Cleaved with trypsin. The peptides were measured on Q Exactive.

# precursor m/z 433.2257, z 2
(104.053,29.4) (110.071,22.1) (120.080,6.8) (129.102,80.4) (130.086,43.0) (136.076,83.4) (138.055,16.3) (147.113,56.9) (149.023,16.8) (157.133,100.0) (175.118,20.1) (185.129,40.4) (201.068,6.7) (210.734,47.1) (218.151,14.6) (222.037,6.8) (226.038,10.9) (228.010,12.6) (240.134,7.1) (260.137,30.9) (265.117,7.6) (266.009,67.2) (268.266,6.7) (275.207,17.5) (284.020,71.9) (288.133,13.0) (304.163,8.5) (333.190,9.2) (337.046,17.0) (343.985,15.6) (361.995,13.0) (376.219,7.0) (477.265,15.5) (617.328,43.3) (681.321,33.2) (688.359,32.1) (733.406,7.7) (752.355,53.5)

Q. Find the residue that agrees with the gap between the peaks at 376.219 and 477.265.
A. Observed 101.046, residue mass 101.048, matched to threonine (T).

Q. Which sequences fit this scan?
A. LAGM(+15.99)TGTAK (confident, 99%)

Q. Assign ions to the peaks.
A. 104.053 is Imm-M; 129.102 is y1-H2O; 130.086 is y1-NH3; 147.113 is y1; 157.133 is a2; 185.129 is b2; 218.151 is y2; 376.219 is y4; 477.265 is y5; 617.328 is y7-CH4SO; 681.321 is y7; 688.359 is y8-CH4SO; 752.355 is y8

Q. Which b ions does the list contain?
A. b2.

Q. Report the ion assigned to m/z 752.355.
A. Ion: y8. m/z: 752.355. Corresponds to the last 8 residues (AGMTGTAK), charge 1+.

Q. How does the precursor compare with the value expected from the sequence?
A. The expected m/z is 433.2260, making the error -0.8 ppm.